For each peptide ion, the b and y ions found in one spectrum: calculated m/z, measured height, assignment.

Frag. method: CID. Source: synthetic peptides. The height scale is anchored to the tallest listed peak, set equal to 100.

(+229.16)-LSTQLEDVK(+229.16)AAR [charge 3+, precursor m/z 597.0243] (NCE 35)
175.119	3.0 "y1"
246.156	1.0 "y2"
317.193	2.0 "y3"
337.729	2.0 "y4^2"
343.254	8.0 "b1"
387.263	100.0 "y5^2"
430.286	6.0 "b2"
444.777	27.0 "y6^2"
509.298	3.0 "y7^2"
531.334	5.0 "b3"
565.840	2.0 "y8^2"
629.869	1.0 "y9^2"
659.393	22.0 "b4"
674.451	3.0 "y4"
680.393	5.0 "y10^2"
723.909	20.0 "y11^2"
736.940	14.0 "b9^2"
772.477	40.0 "b5"
773.519	14.0 "y5"
807.977	31.0 "b11^2"
888.546	4.0 "y6"
901.519	11.0 "b6"
1016.546	40.0 "b7"
1017.589	25.0 "y7"
1115.615	2.0 "b8"
1130.673	2.0 "y8"

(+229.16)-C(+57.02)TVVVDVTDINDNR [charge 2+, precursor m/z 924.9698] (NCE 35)
289.162	23.0 "y2"
390.201	13.0 "b1"
404.189	2.0 "y3"
473.733	5.0 "y8^2"
491.249	20.0 "b2"
518.232	7.0 "y4"
531.247	2.0 "y9^2"
590.317	38.0 "b3"
631.316	79.0 "y5"
679.849	2.0 "y12^2"
689.385	55.0 "b4"
730.373	2.0 "y13^2"
746.343	9.0 "y6"
788.454	35.0 "b5"
847.390	15.0 "y7"
903.481	100.0 "b6"
946.459	74.0 "y8"
1002.549	19.0 "b7"
1061.486	29.0 "y9"
1103.597	10.0 "b8"
1160.554	33.0 "y10"
1218.624	65.0 "b9"
1259.623	35.0 "y11"
1331.708	9.0 "b10"
1358.691	15.0 "y12"
1445.751	4.0 "b11"
1459.739	16.0 "y13"
1560.778	32.0 "b12"
1674.821	6.0 "b13"

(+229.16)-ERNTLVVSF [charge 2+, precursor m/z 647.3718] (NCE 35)
253.118	11.0 "y2"
352.187	5.0 "y3"
359.213	4.0 "b1"
365.706	3.0 "b4^2"
422.248	17.0 "b5^2"
471.782	73.0 "b6^2"
515.314	6.0 "b2"
521.316	100.0 "b7^2"
564.339	7.0 "y5"
564.832	78.0 "b8^2"
629.357	10.0 "b3"
730.405	1.0 "b4"
843.489	10.0 "b5"
935.531	4.0 "y8"
942.557	34.0 "b6"
1041.625	24.0 "b7"
1128.657	2.0 "b8"

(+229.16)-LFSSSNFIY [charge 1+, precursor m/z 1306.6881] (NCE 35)
490.323	6.0 "b2"
577.355	6.0 "b3"
664.387	6.0 "b4"
751.419	7.0 "b5"
865.462	28.0 "b6"
964.441	2.0 "y8"
1012.530	81.0 "b7"
1125.614	100.0 "b8"

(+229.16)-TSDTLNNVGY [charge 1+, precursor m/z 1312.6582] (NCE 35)
418.250	2.0 "b2"
533.277	29.0 "b3"
634.325	11.0 "b4"
747.409	16.0 "b5"
861.452	23.0 "b6"
975.494	70.0 "b7"
1074.563	100.0 "b8"
1131.584	33.0 "b9"

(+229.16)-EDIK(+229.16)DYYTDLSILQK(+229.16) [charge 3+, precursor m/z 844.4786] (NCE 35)
359.213	3.0 "b1"
376.276	11.0 "y1"
472.794	4.0 "b4^2"
474.240	15.0 "b2"
504.334	16.0 "y2"
530.308	58.0 "b5^2"
587.324	2.0 "b3"
611.840	7.0 "b6^2"
617.418	28.0 "y3"
693.371	13.0 "b7^2"
730.502	12.0 "y4"
743.895	4.0 "b8^2"
801.409	100.0 "b9^2"
817.534	19.0 "y5"
857.951	17.0 "b10^2"
901.467	32.0 "b11^2"
930.619	29.0 "y6"
944.582	3.0 "b4"
958.009	17.0 "b12^2"
973.056	2.0 "y12^2"
1014.551	27.0 "b13^2"
1029.598	23.0 "y13^2"
1045.646	5.0 "y7"
1059.609	4.0 "b5"
1078.580	16.0 "b14^2"
1087.111	5.0 "y14^2"
1146.693	6.0 "y8"
1309.756	3.0 "y9"
1472.820	10.0 "y10"

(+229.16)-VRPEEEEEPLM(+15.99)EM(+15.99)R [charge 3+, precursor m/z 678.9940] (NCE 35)
485.340	20.0 "b2"
549.785	40.0 "b7^2"
614.306	100.0 "b8^2"
808.369	20.0 "y6"
857.414	60.0 "b12^2"

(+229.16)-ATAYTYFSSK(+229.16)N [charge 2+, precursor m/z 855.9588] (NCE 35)
301.207	15.0 "b1"
402.255	11.0 "b2"
473.292	21.0 "b3"
490.319	4.0 "y2"
538.285	2.0 "y7^2"
577.351	7.0 "y3"
619.816	3.0 "y8^2"
636.355	24.0 "b4"
655.335	5.0 "y9^2"
664.383	15.0 "y4"
705.859	7.0 "y10^2"
737.403	26.0 "b5"
789.932	53.0 "b10^2"
811.451	100.0 "y5"
900.466	12.0 "b6"
974.514	19.0 "y6"
1047.535	14.0 "b7"
1075.562	19.0 "y7"
1134.567	5.0 "b8"
1221.599	8.0 "b9"
1238.625	20.0 "y8"
1309.663	8.0 "y9"
1410.710	19.0 "y10"

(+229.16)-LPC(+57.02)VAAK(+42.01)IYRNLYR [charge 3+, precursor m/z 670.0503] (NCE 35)
338.182	1.0 "y2"
343.254	16.0 "b1"
442.741	4.0 "y6^2"
451.266	1.0 "y3"
499.283	1.0 "y7^2"
506.297	1.0 "b7^2"
565.309	4.0 "y4"
584.335	1.0 "y8^2"
600.338	4.0 "b3"
619.854	1.0 "y9^2"
644.370	1.0 "b9^2"
655.372	7.0 "y10^2"
699.406	3.0 "b4"
704.907	3.0 "y11^2"
722.421	4.0 "b10^2"
770.443	4.0 "b5"
779.442	10.0 "b11^2"
784.922	2.0 "y12^2"
833.448	100.0 "y13^2"
835.984	18.0 "b12^2"
841.480	4.0 "b6"
884.474	2.0 "y6"
917.516	25.0 "b13^2"
1011.586	4.0 "b7"

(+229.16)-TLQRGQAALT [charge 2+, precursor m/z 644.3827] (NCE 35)
331.218	4.0 "b1"
393.245	4.0 "b5^2"
444.302	5.0 "b2"
457.274	9.0 "b6^2"
479.277	12.0 "y9^2"
492.793	23.0 "b7^2"
528.312	100.0 "b8^2"
572.361	11.0 "b3"
584.854	60.0 "b9^2"
716.405	2.0 "y7"
728.462	4.0 "b4"
785.483	1.0 "b5"
844.464	3.0 "y8"
913.542	2.0 "b6"
957.548	8.0 "y9"
984.579	3.0 "b7"
1055.616	9.0 "b8"
1168.700	1.0 "b9"

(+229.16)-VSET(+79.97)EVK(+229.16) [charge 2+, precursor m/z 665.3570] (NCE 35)
329.239	26.0 "b1"
376.276	84.0 "y1"
416.271	11.0 "b2"
475.344	39.0 "y2"
501.241	6.0 "y6^2"
545.313	35.0 "b3"
604.387	100.0 "y3"
726.327	14.0 "b4"
785.401	8.0 "y4"
855.370	14.0 "b5"
914.443	3.0 "y5"
954.438	46.0 "b6"
1001.475	20.0 "y6"